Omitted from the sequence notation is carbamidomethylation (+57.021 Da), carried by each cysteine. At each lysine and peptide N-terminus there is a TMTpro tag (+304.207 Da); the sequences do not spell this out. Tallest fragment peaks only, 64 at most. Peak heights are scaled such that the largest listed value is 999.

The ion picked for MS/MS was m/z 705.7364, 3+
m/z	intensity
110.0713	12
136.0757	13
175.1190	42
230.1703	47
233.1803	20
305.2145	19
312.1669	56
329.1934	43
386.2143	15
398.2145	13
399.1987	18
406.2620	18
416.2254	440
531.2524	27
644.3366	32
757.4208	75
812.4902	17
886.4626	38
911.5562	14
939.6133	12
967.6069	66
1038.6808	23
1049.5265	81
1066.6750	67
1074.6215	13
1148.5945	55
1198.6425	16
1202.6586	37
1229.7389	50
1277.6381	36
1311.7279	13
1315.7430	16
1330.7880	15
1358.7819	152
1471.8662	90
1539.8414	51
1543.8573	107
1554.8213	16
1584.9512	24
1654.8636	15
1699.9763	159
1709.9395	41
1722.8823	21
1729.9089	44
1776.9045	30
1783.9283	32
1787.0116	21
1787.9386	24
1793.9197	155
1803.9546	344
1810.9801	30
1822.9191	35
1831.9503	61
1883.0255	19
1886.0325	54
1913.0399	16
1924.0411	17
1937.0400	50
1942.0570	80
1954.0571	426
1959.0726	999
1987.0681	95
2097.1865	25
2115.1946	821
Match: TKEVYELLDSPGR
Posterior probability: 99%
Chemical formula: C82[13C]14H157N19[15N]4O29 | Matched intensity: 47% | Bond coverage: 11 of 12 | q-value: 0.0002 | Protein's organism: Rattus norvegicus | Neutral mass: 2114.187 Da
Ions assigned: 175.1190: y1, 329.1934: y3, 416.2254: y4, 531.2524: y5, 644.3366: y6, 757.4208: y7, 886.4626: y8, 1049.5265: y9, 1148.5945: y10, 1277.6381: y11, 1709.9395: y12, 406.2620: b1, 967.6069: b3, 1066.6750: b4, 1229.7389: b5, 1358.7819: b6, 1471.8662: b7, 1584.9512: b8, 1699.9763: b9, 1787.0116: b10, 312.1669: y3-NH3, 398.2145: y4-H2O, 399.1987: y4-NH3, 1924.0411: b12-NH3, 939.6133: a3, 1038.6808: a4, 1330.7880: a6, 2115.1946: precursor, 136.0757: imm Y, 305.2145: whole tag

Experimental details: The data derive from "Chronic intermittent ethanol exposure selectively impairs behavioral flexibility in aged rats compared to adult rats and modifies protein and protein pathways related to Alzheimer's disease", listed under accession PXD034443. The specimen is from Rattus norvegicus. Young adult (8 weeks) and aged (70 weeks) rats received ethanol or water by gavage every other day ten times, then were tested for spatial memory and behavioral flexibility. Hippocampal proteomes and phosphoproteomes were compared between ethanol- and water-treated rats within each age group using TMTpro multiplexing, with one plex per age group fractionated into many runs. Sample conditions: material: hippocampus; time: young adult (8 weeks old at start); tmt mix: ethanol gavage and water gavage rats; fraction: 3. Digestion enzyme: trypsin. MS instrument: Q Exactive HF.